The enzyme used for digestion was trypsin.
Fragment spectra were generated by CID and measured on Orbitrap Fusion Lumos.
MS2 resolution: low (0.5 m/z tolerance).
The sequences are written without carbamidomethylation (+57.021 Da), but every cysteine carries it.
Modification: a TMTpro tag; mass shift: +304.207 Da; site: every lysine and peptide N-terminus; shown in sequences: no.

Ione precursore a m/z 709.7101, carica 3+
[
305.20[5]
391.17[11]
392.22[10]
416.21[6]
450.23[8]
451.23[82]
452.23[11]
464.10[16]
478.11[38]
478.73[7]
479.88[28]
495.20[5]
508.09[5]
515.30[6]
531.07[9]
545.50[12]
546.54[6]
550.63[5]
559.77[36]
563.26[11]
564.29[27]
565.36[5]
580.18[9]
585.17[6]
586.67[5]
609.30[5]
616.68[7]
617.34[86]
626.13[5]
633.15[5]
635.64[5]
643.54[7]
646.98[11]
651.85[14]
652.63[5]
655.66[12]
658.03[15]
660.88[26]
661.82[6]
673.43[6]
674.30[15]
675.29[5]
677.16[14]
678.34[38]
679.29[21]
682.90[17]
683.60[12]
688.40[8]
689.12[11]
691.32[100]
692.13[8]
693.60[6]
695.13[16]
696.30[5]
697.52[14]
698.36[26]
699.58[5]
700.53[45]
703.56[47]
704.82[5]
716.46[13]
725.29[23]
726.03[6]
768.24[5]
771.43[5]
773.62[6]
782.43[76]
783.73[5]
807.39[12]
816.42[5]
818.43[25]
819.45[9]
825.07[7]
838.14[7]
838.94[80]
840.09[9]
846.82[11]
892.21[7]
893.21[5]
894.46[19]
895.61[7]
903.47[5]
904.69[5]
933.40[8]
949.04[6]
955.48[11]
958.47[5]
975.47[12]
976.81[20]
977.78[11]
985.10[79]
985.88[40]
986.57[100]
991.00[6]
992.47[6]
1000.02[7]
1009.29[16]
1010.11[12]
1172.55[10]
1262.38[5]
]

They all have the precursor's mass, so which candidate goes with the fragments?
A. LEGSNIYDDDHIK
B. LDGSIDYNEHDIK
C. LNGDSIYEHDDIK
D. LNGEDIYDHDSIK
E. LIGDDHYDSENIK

The answer is E, LIGDDHYDSENIK.

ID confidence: 99%
Marked peaks: {"617.34": "b8++", "451.23": "y1", "838.94": "b12++", "782.43": "b11++", "478.11": "b6++", "678.34": "y3", "559.77": "b7++", "564.29": "y2", "660.88": "b9++", "818.43": "b5", "725.29": "b10++", "679.29": "y3 13C", "894.46": "y5", "651.85": "b9-H2O++", "716.46": "b10-H2O++", "807.39": "y4", "655.66": "y8++", "452.23": "y1 13C", "955.48": "b6", "1172.55": "y7", "819.45": "b5 13C", "895.61": "y5 13C", "992.47": "y6-NH3", "565.36": "y2 13C", "586.67": "y7++"}